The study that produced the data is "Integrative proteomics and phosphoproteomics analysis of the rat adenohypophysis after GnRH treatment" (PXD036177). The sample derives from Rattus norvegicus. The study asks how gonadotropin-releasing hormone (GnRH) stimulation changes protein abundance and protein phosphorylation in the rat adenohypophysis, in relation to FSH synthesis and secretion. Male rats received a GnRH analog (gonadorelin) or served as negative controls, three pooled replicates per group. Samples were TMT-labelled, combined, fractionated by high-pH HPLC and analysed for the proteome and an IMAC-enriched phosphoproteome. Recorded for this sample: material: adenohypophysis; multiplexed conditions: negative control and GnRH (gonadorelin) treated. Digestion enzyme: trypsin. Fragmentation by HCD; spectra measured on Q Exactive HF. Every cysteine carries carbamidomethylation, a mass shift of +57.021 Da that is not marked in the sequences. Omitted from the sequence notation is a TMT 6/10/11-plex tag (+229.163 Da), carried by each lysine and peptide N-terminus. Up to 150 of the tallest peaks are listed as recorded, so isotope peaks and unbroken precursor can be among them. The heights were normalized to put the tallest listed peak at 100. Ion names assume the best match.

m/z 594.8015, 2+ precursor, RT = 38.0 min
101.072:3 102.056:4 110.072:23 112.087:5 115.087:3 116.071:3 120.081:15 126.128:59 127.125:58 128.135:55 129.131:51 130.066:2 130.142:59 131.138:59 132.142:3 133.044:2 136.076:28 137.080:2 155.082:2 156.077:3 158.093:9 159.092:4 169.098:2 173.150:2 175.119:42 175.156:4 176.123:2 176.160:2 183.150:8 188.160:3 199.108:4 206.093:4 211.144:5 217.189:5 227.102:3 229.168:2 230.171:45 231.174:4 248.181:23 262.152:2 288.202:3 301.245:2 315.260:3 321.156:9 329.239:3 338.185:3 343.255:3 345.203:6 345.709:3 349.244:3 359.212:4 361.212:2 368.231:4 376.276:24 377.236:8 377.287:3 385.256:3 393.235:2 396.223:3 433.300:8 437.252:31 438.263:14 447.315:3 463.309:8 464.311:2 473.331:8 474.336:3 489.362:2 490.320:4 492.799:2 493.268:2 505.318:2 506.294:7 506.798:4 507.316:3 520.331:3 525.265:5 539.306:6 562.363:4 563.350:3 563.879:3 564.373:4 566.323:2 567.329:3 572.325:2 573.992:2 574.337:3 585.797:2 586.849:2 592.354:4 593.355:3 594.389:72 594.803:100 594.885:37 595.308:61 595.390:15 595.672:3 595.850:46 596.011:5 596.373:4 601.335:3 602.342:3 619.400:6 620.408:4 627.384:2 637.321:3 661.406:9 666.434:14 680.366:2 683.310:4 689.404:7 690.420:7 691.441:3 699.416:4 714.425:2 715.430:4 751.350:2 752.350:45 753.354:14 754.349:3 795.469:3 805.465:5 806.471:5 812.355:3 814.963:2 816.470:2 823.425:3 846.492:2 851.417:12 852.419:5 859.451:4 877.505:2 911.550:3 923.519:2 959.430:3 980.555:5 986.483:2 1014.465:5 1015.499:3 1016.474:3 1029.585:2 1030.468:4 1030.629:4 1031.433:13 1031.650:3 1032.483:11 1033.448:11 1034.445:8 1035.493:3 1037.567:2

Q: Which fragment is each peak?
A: 175.119 is y_1 +R, 338.185 is y_2 +Y, 437.252 is y_3 +V, 683.310 is y_5 +MD, 812.355 is y_6 +E, 377.236 is b_1 +F, 637.321 is b_3 +EM, 752.350 is b_4 +D, 851.417 is b_5 +V, 1014.465 is b_6 +Y, 158.093 is y_1-17, 321.156 is y_2-17, 349.244 is a_1, 823.425 is a_5, 986.483 is a_6, 585.797 is p-18^2+, 594.803 is p^2+, 102.056 is imm. E, 112.087 is imm. R-17, 120.081 is imm. F, 136.076 is imm. Y, 230.171 is whole tag, 126.128 is reporter ion, 127.125 is reporter ion, 128.135 is reporter ion, 129.131 is reporter ion, 130.142 is reporter ion, 131.138 is reporter ion, 132.142 is reporter ion iso1, 137.080 is imm. Y iso1, 176.123 is y_1 iso1, 231.174 is whole tag iso1, 595.308 is p^2+ iso1, 753.354 is b_4 iso1, 852.419 is b_5 iso1

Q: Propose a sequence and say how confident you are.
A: FEMDVYR
Posterior probability: 0.99

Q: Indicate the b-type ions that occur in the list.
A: b1, b3, b4, b5 and b6.